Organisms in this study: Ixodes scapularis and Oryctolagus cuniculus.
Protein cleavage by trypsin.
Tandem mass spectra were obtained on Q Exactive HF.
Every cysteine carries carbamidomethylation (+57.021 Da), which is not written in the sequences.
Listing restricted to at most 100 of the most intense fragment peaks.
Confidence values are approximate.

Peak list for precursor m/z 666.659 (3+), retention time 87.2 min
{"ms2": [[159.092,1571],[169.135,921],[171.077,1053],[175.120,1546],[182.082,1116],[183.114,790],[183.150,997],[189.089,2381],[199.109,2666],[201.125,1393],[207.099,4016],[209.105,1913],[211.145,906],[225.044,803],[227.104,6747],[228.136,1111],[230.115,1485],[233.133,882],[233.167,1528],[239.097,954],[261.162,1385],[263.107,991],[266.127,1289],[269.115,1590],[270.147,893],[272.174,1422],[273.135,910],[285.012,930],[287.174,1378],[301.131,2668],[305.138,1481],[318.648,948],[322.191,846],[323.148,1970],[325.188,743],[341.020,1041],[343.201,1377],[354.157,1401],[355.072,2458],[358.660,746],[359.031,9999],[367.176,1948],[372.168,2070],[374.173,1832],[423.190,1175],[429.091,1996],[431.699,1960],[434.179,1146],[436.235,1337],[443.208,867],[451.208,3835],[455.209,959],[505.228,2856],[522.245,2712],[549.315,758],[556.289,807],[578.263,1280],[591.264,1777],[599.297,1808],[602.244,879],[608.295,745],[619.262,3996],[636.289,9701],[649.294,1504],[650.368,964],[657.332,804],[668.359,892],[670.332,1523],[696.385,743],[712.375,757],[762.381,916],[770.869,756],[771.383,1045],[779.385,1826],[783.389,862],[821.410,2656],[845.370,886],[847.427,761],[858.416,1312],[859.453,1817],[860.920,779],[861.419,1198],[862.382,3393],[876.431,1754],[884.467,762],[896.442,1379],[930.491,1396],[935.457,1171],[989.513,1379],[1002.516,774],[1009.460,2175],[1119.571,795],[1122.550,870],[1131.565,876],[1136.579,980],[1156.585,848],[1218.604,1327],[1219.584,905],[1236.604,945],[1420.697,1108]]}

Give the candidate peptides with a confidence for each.
ANHQANPEFLNLAHYATS
How sure: secure
Competing matches: none

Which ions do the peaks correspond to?
b6	636.289
y2	207.099
b6-17	619.262
b4	451.208
b8	862.382
b9(2+)	505.228
b5	522.245
y2-18	189.089
b9	1009.460
int. AHY	372.168
b3	323.148
b8(2+)	431.699
b7(2+)	367.176
int. PEF	374.173
b14(2+)	779.385
y8	876.431
y6	649.294
b3-18	305.138
b16(2+)	896.442
y9	989.513
int. NLAH	436.235
y8-18	858.416
y5	578.263
b15(2+) iso1	861.419
y4-18	423.190
b4-17	434.179
b13	1420.697
y10	1136.579
b6(2+)	318.648
b11	1236.604
y7	762.381
b8-17	845.370
b10	1122.550
int. AHYA	443.208
int. LAH	322.191
y10-17	1119.571
b15(2+)	860.920
b14-17(2+)	770.869
b7-17(2+)	358.660
a6	608.295

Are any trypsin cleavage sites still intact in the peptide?
None.

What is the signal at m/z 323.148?
What appears at m/z 323.148 is b3, namely the first 3 residues (ANH), charge 1+.